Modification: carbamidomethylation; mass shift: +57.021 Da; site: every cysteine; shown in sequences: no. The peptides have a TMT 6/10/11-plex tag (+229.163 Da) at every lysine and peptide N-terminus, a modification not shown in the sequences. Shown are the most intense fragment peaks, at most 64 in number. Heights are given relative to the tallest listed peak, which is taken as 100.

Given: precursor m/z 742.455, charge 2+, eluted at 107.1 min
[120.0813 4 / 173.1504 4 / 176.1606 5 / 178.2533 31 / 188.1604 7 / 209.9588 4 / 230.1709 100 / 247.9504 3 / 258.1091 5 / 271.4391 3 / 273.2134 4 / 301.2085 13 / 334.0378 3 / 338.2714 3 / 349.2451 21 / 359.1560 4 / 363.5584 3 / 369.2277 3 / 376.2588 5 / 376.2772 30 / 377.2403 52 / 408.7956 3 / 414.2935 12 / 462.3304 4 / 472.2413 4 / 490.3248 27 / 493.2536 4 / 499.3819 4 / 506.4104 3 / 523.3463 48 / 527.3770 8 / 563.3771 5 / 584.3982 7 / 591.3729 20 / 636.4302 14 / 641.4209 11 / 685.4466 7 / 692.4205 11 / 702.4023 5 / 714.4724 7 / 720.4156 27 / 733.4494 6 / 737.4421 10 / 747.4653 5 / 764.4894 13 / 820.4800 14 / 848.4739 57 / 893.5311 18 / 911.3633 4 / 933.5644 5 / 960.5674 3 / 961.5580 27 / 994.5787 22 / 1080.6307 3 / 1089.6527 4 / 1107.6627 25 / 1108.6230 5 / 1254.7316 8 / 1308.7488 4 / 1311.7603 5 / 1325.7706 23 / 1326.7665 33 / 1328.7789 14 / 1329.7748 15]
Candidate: FLTEQIFK
Assignment confidence: 0.99
Competing matches: none found
Elemental formula: C66[13C]8H116N12[15N]2O17
Monoisotopic mass: 1482.8852 Da
Intensity explained: 68%
Bonds covered: 7 of 7
Protein: Asparagine--tRNA ligase (asnS, Q24MK1)
Organism: Desulfitobacterium hafniense
Neutral mass: 1482.895 Da
Stretches of unproven order: none
Assignments: 120.0813 (imm F) | 230.1709 (intact tag) | 258.1091 (internal EQ) | 349.2451 (a1+) | 359.1560 (internal TEQ) | 376.2772 (y1+) | 377.2403 (b1+) | 462.3304 (a2+) | 472.2413 (internal LTEQ) | 490.3248 (b2+) | 523.3463 (y2+) | 563.3771 (a3+) | 591.3729 (b3+) | 636.4302 (y3+) | 692.4205 (a4+) | 702.4023 (b4-H2O+) | 720.4156 (b4+) | 733.4494 (parent-H2O++) | 747.4653 (y4-NH3+) | 764.4894 (y4+) | 820.4800 (a5+) | 848.4739 (b5+) | 893.5311 (y5+) | 933.5644 (a6+) | 961.5580 (b6+) | 994.5787 (y6+) | 1080.6307 (a7+) | 1089.6527 (y7-H2O+) | 1107.6627 (y7+) | 1108.6230 (b7+)

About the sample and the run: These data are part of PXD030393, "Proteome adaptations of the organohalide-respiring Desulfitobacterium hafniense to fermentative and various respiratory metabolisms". Species of origin: Desulfitobacterium hafniense DCB-2. Conditions of this sample: strain: DCB-2; material: cells; extract: OFF-Gel peptide fraction; fraction: 04. The protease used was trypsin. Spectra were recorded on Orbitrap Fusion Lumos using HCD fragmentation.